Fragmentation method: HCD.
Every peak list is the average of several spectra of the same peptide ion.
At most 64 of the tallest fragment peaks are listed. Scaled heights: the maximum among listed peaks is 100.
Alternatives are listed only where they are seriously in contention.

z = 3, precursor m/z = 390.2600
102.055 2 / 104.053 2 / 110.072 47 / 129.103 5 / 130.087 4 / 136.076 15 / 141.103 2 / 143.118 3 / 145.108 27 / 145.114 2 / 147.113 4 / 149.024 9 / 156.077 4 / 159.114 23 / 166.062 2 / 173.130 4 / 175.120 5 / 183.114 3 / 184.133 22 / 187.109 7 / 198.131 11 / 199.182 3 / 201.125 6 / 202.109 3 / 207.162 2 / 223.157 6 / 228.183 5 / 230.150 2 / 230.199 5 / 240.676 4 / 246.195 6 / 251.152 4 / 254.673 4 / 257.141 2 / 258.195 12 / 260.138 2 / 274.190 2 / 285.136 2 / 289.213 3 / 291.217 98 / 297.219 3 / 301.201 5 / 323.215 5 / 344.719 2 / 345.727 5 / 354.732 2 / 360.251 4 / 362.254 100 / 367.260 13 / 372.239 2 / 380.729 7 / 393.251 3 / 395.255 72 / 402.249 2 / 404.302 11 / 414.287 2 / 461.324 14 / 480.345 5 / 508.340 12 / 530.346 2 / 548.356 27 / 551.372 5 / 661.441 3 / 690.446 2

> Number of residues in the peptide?
It contains 8 residues.

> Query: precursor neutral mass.
Multiplying (m/z − 1.00728) by 3 gives a neutral mass of 1167.758 Da.

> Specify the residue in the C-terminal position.
Lysine (K).

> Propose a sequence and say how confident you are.
1. (+144.10)-LHILSVAK(+144.10) (secure)

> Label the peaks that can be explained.
291.217 is y1 +K(+144.10), 362.254 is y2 +A, 461.324 is y3 +V, 548.356 is y4 +S, 661.441 is y5 +L, 258.195 is b1 +(+144.10)-L, 395.255 is b2 +H, 198.131 is b2²⁺, 508.340 is b3 +I, 254.673 is b3²⁺, 354.732 is b5²⁺ +LS, 274.190 is y1-NH3, 530.346 is y4-H2O, 690.446 is b5-H2O, 345.727 is b5-H2O²⁺, 230.199 is a1, 367.260 is a2, 480.345 is a3, 159.114 is internal SV-CO, 173.130 is internal LS-CO, 183.114 is internal LS-H2O, 187.109 is internal SV, 201.125 is internal LS, 223.157 is internal HI-CO, 251.152 is internal HI, 110.072 is imm H, 145.108 is cleaved tag

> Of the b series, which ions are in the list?
b1, b2, b3 and b5.

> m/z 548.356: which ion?
Peak m/z 548.356 -> y4: the last 4 residues (SVAK), charge 1+.

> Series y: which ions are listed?
y1, y2, y3, y4 and y5.